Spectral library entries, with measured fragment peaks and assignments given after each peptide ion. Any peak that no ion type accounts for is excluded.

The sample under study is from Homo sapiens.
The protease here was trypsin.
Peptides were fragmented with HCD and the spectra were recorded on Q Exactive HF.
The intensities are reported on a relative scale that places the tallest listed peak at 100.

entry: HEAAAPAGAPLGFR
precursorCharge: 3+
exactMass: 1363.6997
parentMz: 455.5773
mass: [102.06, 110.07, 120.08, 141.10, 158.09, 169.10, 175.12, 183.15, 211.14, 226.12, 267.11, 289.14, 295.18, 324.66, 379.21, 409.18, 452.23, 480.22, 492.30, 572.32, 589.35, 705.34, 717.41, 776.37, 788.44]
height: [7, 36, 25, 8, 8, 11, 36, 20, 7, 15, 13, 25, 39, 10, 35, 18, 11, 100, 31, 12, 94, 38, 36, 7, 16]
assignment: ["immonium E", "immonium H", "immonium F", "int(AP-CO)", "y1-NH3", "int(AP)", "y1", "int(PL-CO)", "int(PL)", "int(PAG)", "b2", "b6^2", "y5^2", "b7^2", "y3", "b4", "a5", "b5", "y4", "y5-NH3", "y5", "b8", "y7", "b9", "y8"]
Confidence: 99%

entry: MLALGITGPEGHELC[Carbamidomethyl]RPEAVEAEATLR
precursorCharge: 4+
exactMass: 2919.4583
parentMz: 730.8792
mass: [217.14, 242.15, 245.13, 316.17, 572.31, 660.38, 722.03, 722.36, 741.04, 774.72, 807.93, 812.41, 831.41, 869.11, 869.45, 872.45, 892.79, 940.98, 959.51, 969.49, 1082.52, 1111.04, 1161.56, 1185.60]
height: [100, 17, 53, 52, 10, 9, 19, 33, 36, 57, 12, 12, 47, 13, 28, 22, 18, 15, 8, 25, 35, 50, 50, 10]
assignment: ["a2", "int(ALG)", "b2", "b3", "y5-NH3", "y6", "y19^3", "y19^3 13C", "y20^3", "y21^3", "y14^2", "y22^3", "y23^3", "y24^3", "y24^3 13C", "y15^2", "y25^3", "y16^2", "y9", "y17^2", "y19^2", "y20^2", "y21^2", "y11"]
Confidence: 99%